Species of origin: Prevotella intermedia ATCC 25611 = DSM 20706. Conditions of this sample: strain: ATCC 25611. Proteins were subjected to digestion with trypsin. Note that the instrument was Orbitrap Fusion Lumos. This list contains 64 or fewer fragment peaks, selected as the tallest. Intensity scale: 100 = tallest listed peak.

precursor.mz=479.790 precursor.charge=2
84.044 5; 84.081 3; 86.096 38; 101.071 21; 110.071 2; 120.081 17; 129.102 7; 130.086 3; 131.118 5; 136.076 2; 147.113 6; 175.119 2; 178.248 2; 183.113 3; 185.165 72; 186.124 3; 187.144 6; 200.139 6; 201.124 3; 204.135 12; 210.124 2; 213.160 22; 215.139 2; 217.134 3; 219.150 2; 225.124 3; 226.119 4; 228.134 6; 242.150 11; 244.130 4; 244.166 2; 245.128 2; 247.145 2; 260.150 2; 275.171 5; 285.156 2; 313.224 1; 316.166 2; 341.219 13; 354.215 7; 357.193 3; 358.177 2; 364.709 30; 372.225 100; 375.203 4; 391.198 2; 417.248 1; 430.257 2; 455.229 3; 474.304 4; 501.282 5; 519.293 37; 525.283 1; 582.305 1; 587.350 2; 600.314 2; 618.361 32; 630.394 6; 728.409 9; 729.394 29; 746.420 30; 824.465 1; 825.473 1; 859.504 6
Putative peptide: VLQVFPAGK (secure, 99%)
Mods: none | Calculated mass: 957.5648 Da | Intensity explained: 82% | Backbone bonds with an ion: 8 of 8 | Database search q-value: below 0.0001 | Order not fixed by the main ion series: none
Interpreted peaks:
  84.044 Imm-Q-NH3
  84.081 Imm-K-NH3
  86.096 Imm-L/I
  101.071 Imm-Q
  120.081 Imm-F
  129.102 y1-H2O
  130.086 y1-NH3
  147.113 y1
  185.165 a2
  186.124 y2-H2O
  200.139 int. QV-CO
  204.135 y2
  213.160 b2
  217.134 int. FP-CO
  219.150 int. VF-CO
  226.119 int. PAG
  228.134 int. QV
  242.150 int. LQ
  245.128 int. FP
  247.145 int. VF
  260.150 y5²⁺
  275.171 y3
  313.224 a3
  316.166 int. FPA
  341.219 b3
  354.215 y4-H2O
  372.225 y4
  375.203 int. QVF
  430.257 y8²⁺
  519.293 y5
  587.350 b5
  618.361 y6
  729.394 y7-NH3
  746.420 y7
  859.504 y8